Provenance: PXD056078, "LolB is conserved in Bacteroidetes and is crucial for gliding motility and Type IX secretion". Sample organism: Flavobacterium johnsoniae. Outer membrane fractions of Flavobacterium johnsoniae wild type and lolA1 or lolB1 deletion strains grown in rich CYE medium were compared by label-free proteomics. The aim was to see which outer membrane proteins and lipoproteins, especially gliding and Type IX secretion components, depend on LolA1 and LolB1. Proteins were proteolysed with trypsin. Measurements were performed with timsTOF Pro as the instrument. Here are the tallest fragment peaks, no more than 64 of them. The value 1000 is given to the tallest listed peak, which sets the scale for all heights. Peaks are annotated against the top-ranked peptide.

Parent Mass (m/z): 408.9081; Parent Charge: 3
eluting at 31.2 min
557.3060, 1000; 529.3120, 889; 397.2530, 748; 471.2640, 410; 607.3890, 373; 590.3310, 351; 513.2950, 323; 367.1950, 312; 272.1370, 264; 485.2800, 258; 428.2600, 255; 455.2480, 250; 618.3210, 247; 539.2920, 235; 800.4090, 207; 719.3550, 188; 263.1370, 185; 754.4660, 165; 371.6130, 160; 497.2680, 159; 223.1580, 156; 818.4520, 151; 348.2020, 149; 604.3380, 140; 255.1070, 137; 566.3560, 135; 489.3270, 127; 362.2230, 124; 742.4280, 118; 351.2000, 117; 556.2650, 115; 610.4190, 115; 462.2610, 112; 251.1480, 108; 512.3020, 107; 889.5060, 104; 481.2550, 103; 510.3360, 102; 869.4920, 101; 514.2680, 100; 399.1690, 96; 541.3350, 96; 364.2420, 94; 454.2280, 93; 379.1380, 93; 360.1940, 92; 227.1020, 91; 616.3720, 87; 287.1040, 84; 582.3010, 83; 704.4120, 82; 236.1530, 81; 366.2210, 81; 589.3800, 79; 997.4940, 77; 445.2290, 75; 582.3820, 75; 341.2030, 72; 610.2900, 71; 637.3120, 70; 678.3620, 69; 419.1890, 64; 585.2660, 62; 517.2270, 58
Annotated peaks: 397.2530 (y3), 510.3360 (y4), 607.3890 (y5), 869.4920 (y7), 618.3210 (b5), 454.2280 (b4-NH3)
Proposed sequence: NLKDFPIHIK, high, 99%
Modified residues: none
Elemental formula: C58H93N15O14
Calculated mass: 1223.7026 Da
Matched intensity: 15%
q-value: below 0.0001